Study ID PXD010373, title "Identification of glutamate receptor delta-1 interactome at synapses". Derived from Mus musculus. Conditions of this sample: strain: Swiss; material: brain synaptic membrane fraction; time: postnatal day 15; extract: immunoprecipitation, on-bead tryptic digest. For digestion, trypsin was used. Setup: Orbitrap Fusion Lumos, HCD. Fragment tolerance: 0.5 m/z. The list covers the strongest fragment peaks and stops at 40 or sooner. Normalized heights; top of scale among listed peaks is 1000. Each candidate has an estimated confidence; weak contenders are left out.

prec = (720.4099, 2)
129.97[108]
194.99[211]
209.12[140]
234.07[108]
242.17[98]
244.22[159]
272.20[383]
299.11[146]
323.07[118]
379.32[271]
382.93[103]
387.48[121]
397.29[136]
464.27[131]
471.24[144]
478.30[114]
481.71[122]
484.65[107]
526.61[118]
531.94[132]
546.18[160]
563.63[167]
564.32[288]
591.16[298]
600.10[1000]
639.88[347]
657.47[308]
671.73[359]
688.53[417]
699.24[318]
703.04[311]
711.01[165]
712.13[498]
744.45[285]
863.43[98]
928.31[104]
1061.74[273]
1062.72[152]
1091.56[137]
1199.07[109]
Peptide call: IQHALETIHHLK
Assignment confidence: 0.90
Close rivals: n/a
Formula: C65H106N20O17
Calculated mass: 1438.8045 Da
Precursor error: +0.5 ppm
Share of listed intensity explained: 27%
Cleavages seen: 4 of 11
Stretches of unproven order: I1-Q2, A4-L5, E6-H9, H10-K12
Peaks accounted for:
m/z 242.17: b2
m/z 379.32: b3
m/z 397.29: y3
m/z 563.63: b5
m/z 591.16: b10^2 or y10-18^2
m/z 600.10: y10^2
m/z 1061.74: y9
m/z 1062.72: y9 13C